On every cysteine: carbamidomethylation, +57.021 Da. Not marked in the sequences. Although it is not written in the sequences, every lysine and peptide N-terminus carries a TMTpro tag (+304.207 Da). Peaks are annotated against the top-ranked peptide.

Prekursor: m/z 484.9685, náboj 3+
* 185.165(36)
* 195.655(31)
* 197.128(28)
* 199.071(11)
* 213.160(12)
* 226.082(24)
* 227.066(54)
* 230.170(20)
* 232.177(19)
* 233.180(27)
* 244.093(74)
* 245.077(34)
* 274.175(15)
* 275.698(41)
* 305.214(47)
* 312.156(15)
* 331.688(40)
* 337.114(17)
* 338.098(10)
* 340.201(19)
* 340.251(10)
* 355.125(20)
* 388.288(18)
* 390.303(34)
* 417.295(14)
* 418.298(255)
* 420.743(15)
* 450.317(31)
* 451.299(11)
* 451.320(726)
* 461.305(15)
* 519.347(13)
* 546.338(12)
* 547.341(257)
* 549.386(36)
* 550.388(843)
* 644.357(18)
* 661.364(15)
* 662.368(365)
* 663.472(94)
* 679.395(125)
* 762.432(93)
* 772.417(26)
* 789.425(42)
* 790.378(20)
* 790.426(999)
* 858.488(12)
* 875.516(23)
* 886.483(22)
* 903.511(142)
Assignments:
mz,ion
451.32,y1 +K
550.39,y2 +V
275.70,y2++
663.47,y3 +I
418.30,b1 +I
547.34,b2 +E
662.37,b3 +D
790.43,b4 +Q
903.51,b5 +I
644.36,b3-H2O
772.42,b4-H2O
886.48,b5-NH3
390.30,a1
519.35,a2
762.43,a4
875.52,a5
185.17,internal-IV-CO
213.16,internal-IV
227.07,internal-ED-H2O
244.09,internal-DQ
245.08,internal-ED
305.21,tag ion
Assignment: IEDQIVK 95%
Precursor mass error: -0.6 ppm
Intensity explained: 86%
Bonds covered: 6 of 6
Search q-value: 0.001
Measured neutral mass: 1451.884 Da
Order not fixed by the main ion series: none

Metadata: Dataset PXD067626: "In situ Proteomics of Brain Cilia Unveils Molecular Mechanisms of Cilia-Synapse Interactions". Organism: Mus musculus. Sample conditions: extract: streptavidin-enriched biotinylated proteins; fraction: fraction 4. The peptides come from proteins digested with trypsin. Fragmentation type: HCD.